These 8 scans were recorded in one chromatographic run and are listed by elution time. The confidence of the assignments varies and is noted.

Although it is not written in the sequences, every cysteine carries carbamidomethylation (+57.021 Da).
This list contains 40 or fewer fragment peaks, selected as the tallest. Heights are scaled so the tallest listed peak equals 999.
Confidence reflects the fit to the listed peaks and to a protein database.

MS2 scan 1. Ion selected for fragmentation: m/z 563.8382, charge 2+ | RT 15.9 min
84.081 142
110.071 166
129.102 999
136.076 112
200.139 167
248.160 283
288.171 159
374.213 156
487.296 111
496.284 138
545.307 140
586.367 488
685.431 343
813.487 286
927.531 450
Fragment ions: 374.213 is y(4) | 487.296 is y(5) +I | 586.367 is y(6) +V | 685.431 is y(7) +V | 813.487 is y(8) +Q | 927.531 is y(9) +N | 200.139 is b(2) +AK | 84.081 is Imm-K-NH3
Rank 1: AKNQVVIAAGR
Assignment confidence: 99%

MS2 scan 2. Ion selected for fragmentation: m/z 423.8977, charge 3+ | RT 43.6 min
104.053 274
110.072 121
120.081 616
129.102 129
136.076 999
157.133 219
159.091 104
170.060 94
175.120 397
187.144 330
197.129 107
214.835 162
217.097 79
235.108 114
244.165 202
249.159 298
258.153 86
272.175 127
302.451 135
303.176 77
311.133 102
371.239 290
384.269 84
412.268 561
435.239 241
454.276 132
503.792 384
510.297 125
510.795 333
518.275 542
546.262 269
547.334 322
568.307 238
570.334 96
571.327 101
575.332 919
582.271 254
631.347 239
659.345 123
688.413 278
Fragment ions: 175.120 is y(1) +R | 435.239 is y(3) +LM(ox) | 582.271 is y(4) +M(ox) | 412.268 is b(4) | 575.332 is b(5) +Y | 688.413 is b(6) +L | 371.239 is y(3)-CH4SO | 518.275 is y(4)-CH4SO | 547.334 is a(5) | 104.053 is Imm-M | 136.076 is Imm-Y
Rank 1: RLAAYLM(ox)LM(ox)R
Assignment confidence: 95%

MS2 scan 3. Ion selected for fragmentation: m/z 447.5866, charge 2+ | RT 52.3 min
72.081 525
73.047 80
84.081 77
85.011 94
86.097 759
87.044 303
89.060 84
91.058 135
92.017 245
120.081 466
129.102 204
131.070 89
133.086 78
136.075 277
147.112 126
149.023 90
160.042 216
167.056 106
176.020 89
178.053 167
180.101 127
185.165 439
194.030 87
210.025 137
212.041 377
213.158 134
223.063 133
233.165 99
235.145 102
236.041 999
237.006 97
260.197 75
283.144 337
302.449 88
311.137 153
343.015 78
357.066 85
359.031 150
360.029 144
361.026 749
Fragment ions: -
Rank 1: unassigned

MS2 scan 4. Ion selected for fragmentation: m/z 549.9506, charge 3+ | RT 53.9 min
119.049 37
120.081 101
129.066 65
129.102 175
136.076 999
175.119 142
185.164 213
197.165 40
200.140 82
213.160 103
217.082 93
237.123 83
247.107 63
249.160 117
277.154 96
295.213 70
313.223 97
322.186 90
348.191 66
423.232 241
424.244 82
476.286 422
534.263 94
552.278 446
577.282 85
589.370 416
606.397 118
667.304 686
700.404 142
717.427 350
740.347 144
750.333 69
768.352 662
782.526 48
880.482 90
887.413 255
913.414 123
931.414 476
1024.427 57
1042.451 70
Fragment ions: 175.119 is y(1) +R | 322.186 is y(2) +F | 423.232 is y(3) +T | 552.278 is y(4) +E | 667.304 is y(5) +D | 768.352 is y(6) +T | 931.414 is y(7) +Y | 200.140 is b(2) +KA | 313.223 is b(3) +L | 476.286 is b(4) +Y | 589.370 is b(5) +L | 717.427 is b(6) +Q | 534.263 is y(4)-H2O | 1042.451 is y(8)-NH3 | 295.213 is b(3)-H2O | 700.404 is b(6)-NH3 | 217.082 is TD internal | 249.160 is LY-CO internal | 277.154 is LY internal | 348.191 is ALY internal | 120.081 is Imm-F | 136.076 is Imm-Y
Rank 1: KALYLQYTDETFR
Assignment confidence: 99%

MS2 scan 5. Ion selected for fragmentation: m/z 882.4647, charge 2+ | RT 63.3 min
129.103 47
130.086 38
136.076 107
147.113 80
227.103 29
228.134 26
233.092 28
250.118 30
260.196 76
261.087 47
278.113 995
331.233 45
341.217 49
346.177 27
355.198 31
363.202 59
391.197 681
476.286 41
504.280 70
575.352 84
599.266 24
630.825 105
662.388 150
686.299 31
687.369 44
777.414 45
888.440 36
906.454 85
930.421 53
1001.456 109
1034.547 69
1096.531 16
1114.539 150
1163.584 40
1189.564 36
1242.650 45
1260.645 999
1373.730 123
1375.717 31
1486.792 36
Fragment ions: 147.113 is y(1) +K | 260.196 is y(2) +L | 331.233 is y(3) +A | 575.352 is y(5) +PF | 662.388 is y(6) +S | 777.414 is y(7) +D | 906.454 is y(8) +E | 1034.547 is y(9) +K | 1163.584 is y(10) +E | 1260.645 is y(11) +P | 630.825 is y(11) 2+ | 1373.730 is y(12) +L | 687.369 is y(12) 2+ | 278.113 is b(2) +YN | 391.197 is b(3) +I | 504.280 is b(4) +L | 1189.564 is b(10) | 129.103 is y(1)-H2O | 130.086 is y(1)-NH3 | 888.440 is y(8)-H2O | 261.087 is b(2)-NH3 | 250.118 is a(2) | 363.202 is a(3) | 476.286 is a(4) | 227.103 is PE internal | 228.134 is NI internal | 341.217 is NIL internal | 355.198 is PEK internal | 599.266 is PEKED internal | 686.299 is PEKEDS internal | 136.076 is Imm-Y
Rank 1: YNILPEKEDSPFALK
Assignment confidence: 99%

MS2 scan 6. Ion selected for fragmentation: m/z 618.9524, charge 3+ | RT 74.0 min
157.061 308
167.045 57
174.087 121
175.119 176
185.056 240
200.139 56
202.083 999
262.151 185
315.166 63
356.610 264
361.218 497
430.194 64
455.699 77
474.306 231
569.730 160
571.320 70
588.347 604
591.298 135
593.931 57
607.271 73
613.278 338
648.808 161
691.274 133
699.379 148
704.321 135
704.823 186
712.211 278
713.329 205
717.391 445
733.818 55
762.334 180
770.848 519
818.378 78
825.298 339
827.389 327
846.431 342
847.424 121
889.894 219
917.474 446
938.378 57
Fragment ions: -
Rank 1: unidentified

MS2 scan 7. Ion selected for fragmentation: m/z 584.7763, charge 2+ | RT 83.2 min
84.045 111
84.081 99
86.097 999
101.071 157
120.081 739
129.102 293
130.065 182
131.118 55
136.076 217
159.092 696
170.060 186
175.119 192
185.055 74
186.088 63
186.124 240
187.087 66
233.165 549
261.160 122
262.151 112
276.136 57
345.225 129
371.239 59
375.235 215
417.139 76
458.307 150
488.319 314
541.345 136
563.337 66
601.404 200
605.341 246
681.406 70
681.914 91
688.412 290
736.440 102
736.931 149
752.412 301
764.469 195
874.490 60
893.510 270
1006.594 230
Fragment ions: 175.119 is y(1) +R | 345.225 is y(3) +GL | 458.307 is y(4) +L | 605.341 is y(5) +M(ox) | 752.412 is y(6) +F | 417.139 is b(3) +DDW | 541.345 is y(5)-CH4SO | 688.412 is y(6)-CH4SO | 874.490 is y(7)-CH4SO | 86.097 is Imm-L/I | 120.081 is Imm-F | 159.092 is Imm-W
Rank 1: DDWFM(ox)LGLR
Assignment confidence: 99%
Likely interfering peptide: LFQGLGKLEYLLLSR, charge 3, m/z 584.01; its peaks: 261.160 is b(2) | 262.151 is y(2) | 375.235 is y(3) | 488.319 is y(4) | 601.404 is y(5) | 764.469 is y(6) | 893.510 is y(7) | 1006.594 is y(8)

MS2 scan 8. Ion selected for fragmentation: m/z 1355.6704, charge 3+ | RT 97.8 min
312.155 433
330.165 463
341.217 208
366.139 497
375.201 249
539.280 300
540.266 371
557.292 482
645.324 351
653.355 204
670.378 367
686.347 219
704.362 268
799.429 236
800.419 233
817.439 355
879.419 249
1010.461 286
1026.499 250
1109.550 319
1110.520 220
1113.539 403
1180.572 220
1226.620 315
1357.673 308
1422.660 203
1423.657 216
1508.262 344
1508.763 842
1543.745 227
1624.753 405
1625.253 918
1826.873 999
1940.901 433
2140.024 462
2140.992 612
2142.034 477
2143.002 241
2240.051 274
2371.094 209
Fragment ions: 1026.499 is y(8) | 1113.539 is y(9) +S | 1226.620 is y(10) +L | 1357.673 is y(11) +M | 1543.745 is y(12) +W | 1940.901 is y(16) | 2140.024 is y(18) +AQ | 1624.753 is y(28) 2+ | 330.165 is b(3) +IDT | 557.292 is b(5) +IN | 670.378 is b(6) +L | 817.439 is b(7) +F | 1826.873 is b(16) | 312.155 is b(3)-H2O | 539.280 is b(5)-H2O | 540.266 is b(5)-NH3 | 653.355 is b(6)-NH3 | 799.429 is b(7)-H2O | 800.419 is b(7)-NH3 | 341.217 is INL internal | 375.201 is NLF internal | 645.324 is PATLFD internal | 1625.253 is y(28) 2+ 13C
Rank 1: IDTINLFPATLFDAYMVAQNPGEWMLSCQNLNHLK
Assignment confidence: 90%

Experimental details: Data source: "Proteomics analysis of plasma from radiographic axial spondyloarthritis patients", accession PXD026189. The sample was prepared from Homo sapiens. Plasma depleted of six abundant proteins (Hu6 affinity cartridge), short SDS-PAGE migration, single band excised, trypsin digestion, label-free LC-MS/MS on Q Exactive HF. Sample details: material: depleted plasma; treatment: adalimumab; clinical group: axial spondyloarthritis, responder. Protein cleavage by trypsin. The spectra were recorded on Q Exactive HF.